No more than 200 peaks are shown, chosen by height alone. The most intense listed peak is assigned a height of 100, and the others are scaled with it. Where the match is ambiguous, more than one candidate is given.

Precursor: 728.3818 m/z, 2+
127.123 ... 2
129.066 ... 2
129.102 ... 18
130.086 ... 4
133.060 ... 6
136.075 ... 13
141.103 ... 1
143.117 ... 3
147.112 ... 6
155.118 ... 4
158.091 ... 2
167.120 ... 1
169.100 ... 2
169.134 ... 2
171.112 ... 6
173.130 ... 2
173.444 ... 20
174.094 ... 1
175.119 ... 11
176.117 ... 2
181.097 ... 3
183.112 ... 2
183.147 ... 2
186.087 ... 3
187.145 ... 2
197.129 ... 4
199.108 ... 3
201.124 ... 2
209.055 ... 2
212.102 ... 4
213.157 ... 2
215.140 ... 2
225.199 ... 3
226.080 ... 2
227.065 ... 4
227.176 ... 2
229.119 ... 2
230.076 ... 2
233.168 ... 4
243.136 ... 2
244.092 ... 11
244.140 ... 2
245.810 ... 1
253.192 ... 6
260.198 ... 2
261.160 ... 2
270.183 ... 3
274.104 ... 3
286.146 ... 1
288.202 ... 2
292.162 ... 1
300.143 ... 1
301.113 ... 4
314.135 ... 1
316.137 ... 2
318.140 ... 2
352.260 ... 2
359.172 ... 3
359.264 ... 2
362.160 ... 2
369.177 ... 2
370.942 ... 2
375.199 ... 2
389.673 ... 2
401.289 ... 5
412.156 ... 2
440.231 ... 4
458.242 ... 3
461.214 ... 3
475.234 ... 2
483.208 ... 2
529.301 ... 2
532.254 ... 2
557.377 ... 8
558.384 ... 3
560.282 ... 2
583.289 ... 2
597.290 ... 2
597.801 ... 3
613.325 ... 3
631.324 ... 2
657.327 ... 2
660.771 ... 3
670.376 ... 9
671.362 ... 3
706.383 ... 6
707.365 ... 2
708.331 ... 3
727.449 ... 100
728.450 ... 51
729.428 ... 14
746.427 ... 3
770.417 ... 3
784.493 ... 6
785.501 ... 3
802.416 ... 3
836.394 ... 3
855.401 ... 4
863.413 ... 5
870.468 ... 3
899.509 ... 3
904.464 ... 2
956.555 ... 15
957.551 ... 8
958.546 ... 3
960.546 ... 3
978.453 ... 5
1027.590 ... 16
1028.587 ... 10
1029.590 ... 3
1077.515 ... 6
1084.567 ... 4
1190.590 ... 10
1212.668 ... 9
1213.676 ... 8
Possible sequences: {"DQGQAGDNIGVLLR": "very high, 99%"}
Mods: none
Matched intensity: 21%
Bonds covered: 8 of 13
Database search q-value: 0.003
Source protein: Elongation factor Tu (tuf, Q8R603)
Protein positions: 267-280
Observed mass: 1454.749 Da
Termini: one end was not made by the enzyme
Residues whose order the peaks leave open: D1-Q2, G6-I9, G10-V11
Peak labels: {"158.091": "y1-NH3+", "175.119": "y1+", "226.080": "b2-H2O+", "227.065": "b2-NH3+", "244.092": "b2+", "270.183": "IGV internal", "288.202": "y2+", "301.113": "b3+", "401.289": "y3+", "557.377": "y5+", "558.384": "y5+ M+1", "956.555": "y9+", "957.551": "y9+ M+1", "958.546": "y9+ M+2", "1027.590": "y10+", "1028.587": "y10+ M+1", "1029.590": "y10+ M+2", "1212.668": "y12+", "1213.676": "y12+ M+1"}

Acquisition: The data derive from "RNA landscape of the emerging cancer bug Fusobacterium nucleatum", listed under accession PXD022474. Species of origin: Fusobacterium nucleatum subsp. nucleatum ATCC 23726. The sample: strain: ATCC 23726. Cleaved with trypsin. How were the spectra acquired? On Orbitrap Fusion, using HCD.